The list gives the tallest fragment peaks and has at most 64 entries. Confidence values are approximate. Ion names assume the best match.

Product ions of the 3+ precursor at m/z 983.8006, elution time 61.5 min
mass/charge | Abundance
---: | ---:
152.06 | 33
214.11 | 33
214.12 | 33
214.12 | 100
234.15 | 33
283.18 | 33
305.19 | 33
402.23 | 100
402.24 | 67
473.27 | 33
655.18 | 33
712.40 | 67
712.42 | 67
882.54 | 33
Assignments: 234.15 is y2 | 305.19 is y3 | 402.24 is y4 | 473.27 is y5 | 712.40 is y8 | 214.12 is b3
Putative peptide: AAAVPLPDDDDDEDENDAGAAVAPAAAPASK
Certainty: 0.60
Competing matches: none
Observed mass: 2948.380 Da

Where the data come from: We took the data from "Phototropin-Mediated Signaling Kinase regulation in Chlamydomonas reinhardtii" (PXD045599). The specimen is from Chlamydomonas reinhardtii. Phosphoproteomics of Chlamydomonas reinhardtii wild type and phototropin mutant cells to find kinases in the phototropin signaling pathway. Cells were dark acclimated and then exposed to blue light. Digested with trypsin. Acquisition instrument: TripleTOF 5600.